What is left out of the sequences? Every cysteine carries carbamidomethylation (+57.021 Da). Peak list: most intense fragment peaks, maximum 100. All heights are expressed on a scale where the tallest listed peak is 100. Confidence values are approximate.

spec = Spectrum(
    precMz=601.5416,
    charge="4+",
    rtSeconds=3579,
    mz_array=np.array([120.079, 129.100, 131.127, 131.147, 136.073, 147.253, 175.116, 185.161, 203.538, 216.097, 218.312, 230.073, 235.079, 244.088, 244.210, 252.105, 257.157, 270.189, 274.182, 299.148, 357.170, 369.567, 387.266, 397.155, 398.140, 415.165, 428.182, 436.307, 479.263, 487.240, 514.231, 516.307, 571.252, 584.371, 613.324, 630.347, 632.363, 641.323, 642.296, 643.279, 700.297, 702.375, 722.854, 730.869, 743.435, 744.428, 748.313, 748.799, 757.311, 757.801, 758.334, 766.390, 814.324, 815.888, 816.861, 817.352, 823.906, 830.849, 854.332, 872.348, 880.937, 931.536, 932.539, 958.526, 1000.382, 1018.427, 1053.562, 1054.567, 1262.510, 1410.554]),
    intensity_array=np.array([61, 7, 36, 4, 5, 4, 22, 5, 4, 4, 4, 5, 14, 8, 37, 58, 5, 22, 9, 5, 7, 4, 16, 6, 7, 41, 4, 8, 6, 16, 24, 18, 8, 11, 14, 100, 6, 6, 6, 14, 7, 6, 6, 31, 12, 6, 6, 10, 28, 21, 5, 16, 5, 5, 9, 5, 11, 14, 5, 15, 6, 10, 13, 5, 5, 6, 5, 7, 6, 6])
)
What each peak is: 175.116 -> y1 +R; 274.182 -> y2 +V; 387.266 -> y3 +L; 516.307 -> y4 +E; 630.347 -> y5 +N; 743.435 -> y6 +I; 702.375 -> y11²⁺; 730.869 -> y12²⁺ +G; 766.390 -> y13²⁺ +A; 823.906 -> y14²⁺ +D; 880.937 -> y16²⁺ +GG; 252.105 -> b2 +NH; 415.165 -> b3 +Y; 514.231 -> b4 +V; 643.279 -> b5 +E; 700.297 -> b6 +G; 872.348 -> b8 +GD; 1000.382 -> b10 +AG; 757.311 -> b14²⁺; 830.849 -> b15²⁺ +F; 257.157 -> y2-NH3; 613.324 -> y5-NH3; 235.079 -> b2-NH3; 397.155 -> b3-H2O; 398.140 -> b3-NH3; 854.332 -> b8-H2O; 748.313 -> b14-H2O²⁺; 748.799 -> b14-NH3²⁺; 216.097 -> int. EN-CO; 230.073 -> int. GGD; 244.088 -> int. EN; 357.170 -> int. INE; 120.079 -> imm F; 136.073 -> imm Y
Match: NHYVEGGDAGNRENFINELVR
Posterior probability: 0.99
Theoretical neutral mass: 2402.1363 Da | Error: +0.4 ppm | Cleavages seen: 16 of 20 | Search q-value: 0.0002 | Observed mass: 2402.137 Da

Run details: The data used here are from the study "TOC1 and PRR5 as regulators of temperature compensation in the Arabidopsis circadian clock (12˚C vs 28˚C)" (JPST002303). The sample originates from Arabidopsis thaliana. The digesting enzyme was trypsin. Fragmentation by HCD; spectra measured on Orbitrap Exploris 480.